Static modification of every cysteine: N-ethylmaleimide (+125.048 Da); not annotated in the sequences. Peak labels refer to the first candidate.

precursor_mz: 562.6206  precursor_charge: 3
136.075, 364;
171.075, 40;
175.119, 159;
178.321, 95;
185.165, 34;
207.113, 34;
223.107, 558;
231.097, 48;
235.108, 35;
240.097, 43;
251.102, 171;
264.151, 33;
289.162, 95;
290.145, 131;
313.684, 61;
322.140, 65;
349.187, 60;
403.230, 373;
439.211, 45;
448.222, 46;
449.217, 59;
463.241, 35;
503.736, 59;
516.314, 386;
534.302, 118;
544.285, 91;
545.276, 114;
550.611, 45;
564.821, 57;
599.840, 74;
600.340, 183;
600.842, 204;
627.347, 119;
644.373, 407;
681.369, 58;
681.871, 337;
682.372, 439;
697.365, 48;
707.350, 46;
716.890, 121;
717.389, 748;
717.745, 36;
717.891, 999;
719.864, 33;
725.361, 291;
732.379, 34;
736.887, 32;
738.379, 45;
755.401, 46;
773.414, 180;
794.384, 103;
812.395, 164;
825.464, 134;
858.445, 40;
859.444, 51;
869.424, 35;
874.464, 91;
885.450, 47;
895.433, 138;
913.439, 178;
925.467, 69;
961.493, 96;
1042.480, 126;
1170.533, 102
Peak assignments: y1 = 175.119, y2 = 290.145, y3 = 403.230, y4 = 516.314, y5 = 644.373, y6 = 773.414, y7 = 874.464, y8 = 961.493, b3 = 449.217, b5 = 725.361, b6 = 812.395, b7 = 913.439, b8 = 1042.480, b9 = 1170.533, y5-NH3 = 627.347, y5-H2O++ = 313.684, y6-H2O = 755.401, b4-H2O = 544.285, b4-NH3 = 545.276, b5-H2O = 707.350, b6-H2O = 794.384, b7-H2O = 895.433, b7-H2O++ = 448.222, a5 = 697.365, a7 = 885.450, int YS-CO = 223.107, int TE = 231.097, int YS = 251.102, Imm-Y = 136.075
Leading candidate: ERYLYSTEQLIDR
Conf.: 0.99
Also possible: -
PTMs: none | Intensity explained: 51% | Backbone bonds with an ion: 9 of 12 | Order not fixed by the main ion series: E1-Y3, L4-Y5

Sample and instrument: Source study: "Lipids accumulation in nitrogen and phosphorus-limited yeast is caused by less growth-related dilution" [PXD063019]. Species listed for the study: Yarrowia lipolytica and Rhodotorula toruloides. Protein digestion was performed with trypsin. Ions fragmented via HCD.